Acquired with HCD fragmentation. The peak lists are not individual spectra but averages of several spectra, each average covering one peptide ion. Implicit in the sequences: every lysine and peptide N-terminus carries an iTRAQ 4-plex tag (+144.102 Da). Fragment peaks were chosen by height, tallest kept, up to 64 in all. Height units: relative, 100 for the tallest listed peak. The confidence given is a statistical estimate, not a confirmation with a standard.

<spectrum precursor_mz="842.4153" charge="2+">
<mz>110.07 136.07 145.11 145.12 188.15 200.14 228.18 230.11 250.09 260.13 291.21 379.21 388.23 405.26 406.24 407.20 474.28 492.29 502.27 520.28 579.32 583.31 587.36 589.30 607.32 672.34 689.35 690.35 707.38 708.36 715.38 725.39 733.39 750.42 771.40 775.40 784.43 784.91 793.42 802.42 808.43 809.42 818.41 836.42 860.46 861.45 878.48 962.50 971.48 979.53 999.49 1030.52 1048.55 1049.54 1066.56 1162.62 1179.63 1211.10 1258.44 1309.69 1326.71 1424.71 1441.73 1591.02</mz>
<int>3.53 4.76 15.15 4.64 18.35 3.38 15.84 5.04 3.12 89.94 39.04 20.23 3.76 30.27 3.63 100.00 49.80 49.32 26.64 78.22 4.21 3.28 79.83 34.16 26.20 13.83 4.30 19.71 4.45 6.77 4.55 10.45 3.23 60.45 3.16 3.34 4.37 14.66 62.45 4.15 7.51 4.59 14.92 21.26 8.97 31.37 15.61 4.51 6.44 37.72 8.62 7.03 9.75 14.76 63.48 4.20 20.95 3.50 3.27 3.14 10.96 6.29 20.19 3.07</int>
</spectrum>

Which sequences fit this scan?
{"DFLSTQYLS(ph)NK": "99%"}

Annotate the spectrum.
m/z 136.07: Imm-Y
m/z 145.11: cleaved tag
m/z 230.11: internal TQ
m/z 260.13: b_1
m/z 291.21: y_1
m/z 379.21: a_2
m/z 388.23: y_2-17
m/z 405.26: y_2
m/z 407.20: b_2
m/z 474.28: y_3-98
m/z 492.29: a_3
m/z 502.27: b_3-18
m/z 520.28: b_3
m/z 579.32: a_4
m/z 587.36: y_4-98
m/z 589.30: b_4-18
m/z 607.32: b_4
m/z 690.35: b_5-18
m/z 708.36: b_5
m/z 750.42: y_5-98
m/z 793.42: precursor-98^2
m/z 808.43: a_6
m/z 818.41: b_6-18
m/z 836.42: b_6
m/z 878.48: y_6-98
m/z 979.53: y_7-98
m/z 1066.56: y_8-98
m/z 1179.63: y_9-98
m/z 1326.71: y_10-98

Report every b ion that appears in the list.
b1, b2, b3, b4, b5 and b6.

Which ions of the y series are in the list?
y1 and y2.

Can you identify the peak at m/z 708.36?
m/z 708.36: b_5, the first 5 residues (DFLST), charge 1+.